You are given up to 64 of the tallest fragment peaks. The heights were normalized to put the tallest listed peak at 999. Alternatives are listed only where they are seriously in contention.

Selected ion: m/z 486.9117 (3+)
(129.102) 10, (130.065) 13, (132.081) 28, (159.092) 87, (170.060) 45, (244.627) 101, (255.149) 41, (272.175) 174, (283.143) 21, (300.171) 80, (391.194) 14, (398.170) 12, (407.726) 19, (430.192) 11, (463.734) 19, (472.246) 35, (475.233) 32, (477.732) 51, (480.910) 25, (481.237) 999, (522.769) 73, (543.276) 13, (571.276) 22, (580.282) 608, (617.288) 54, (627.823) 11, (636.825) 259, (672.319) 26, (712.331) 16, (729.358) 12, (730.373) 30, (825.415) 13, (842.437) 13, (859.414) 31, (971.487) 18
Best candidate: WLDGKEIEPSER
Confidence: 0.99
Modifications: none | Calculated monoisotopic mass: 1457.7151 Da | Mass error: -1.2 ppm | Intensity explained: 90% | Bond coverage: 8 of 11 | Observed mass: 1457.713 Da | Order taken from the database: G4-K5, S10-R12
Peak identities:
- imm(W), 159.092
- y4(2+), 244.627
- a2, 272.175
- b2, 300.171
- y3, 391.194
- DGKE internal, 430.192
- b8-NH3(2+), 477.732
- p-H2O(3+), 480.910
- p-NH3(3+), 481.237
- y9(2+), 522.769
- y10-H2O(2+), 571.276
- y10(2+), 580.282
- y5, 617.288
- y11-H2O(2+), 627.823
- y11(2+), 636.825
- b6-NH3, 712.331
- b6, 729.358
- y6, 730.373
- b7-NH3, 825.415
- b7, 842.437
- y7, 859.414
- b8, 971.487

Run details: Sample conditions: run type: standard. How were the ions fragmented? By HCD. Material: synthetic peptides.